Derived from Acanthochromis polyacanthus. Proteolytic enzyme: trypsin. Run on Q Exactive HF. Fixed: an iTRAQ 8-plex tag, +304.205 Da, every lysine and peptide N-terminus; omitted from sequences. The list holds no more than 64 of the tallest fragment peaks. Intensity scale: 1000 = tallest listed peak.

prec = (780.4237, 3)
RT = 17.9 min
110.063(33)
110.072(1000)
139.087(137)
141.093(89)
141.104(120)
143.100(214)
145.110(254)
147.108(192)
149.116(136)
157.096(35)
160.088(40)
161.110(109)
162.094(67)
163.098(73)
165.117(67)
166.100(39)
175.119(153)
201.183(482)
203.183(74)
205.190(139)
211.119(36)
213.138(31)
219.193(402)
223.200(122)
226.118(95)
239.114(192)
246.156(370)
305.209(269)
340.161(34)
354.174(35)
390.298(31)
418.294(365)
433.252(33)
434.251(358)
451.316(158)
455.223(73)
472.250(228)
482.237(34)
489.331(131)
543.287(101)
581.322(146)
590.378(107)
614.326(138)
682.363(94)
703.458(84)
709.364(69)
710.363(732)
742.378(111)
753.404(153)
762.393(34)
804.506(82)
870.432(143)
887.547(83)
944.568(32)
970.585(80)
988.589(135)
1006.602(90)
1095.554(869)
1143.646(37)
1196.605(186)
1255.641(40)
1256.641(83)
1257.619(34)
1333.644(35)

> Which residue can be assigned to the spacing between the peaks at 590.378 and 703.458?
For a gap of 113.080, the match is leucine or isoleucine (L/I), with residue mass 113.084.

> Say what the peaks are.
mz,ion
175.119,y1 +R
246.156,y2 +A
472.250,y4 +PE
543.287,y5 +A
614.326,y6 +A
742.378,y7 +Q
870.432,y8 +Q
1095.554,y10 +PQ
1196.605,y11 +T
1333.644,y12 +H
418.294,b1 +I
489.331,b2 +A
590.378,b3 +T
703.458,b4 +I
804.506,b5 +T
1006.602,b7 +TT
1143.646,b8 +H
455.223,y4-NH3
887.547,b6-H2O
988.589,b7-H2O
390.298,a1
211.119,TH-CO internal
226.118,PQ internal
239.114,TH internal
340.161,TTH internal
354.174,PQQ internal
110.072,immonium H
305.209,whole tag

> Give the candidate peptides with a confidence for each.
IATITTTHTPQQQAAPEAR
Confidence: 0.99

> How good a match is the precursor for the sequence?
Theoretical m/z 780.4255; mass error -2.4 ppm.

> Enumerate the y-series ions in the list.
y1, y2, y4, y5, y6, y7, y8, y10, y11 and y12.

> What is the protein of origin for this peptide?
Membrane associated guanylate kinase, WW and PDZ domain containing 1b (A0A3Q1FLL8), residues 1015 to 1033.

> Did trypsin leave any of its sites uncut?
No missed cleavages.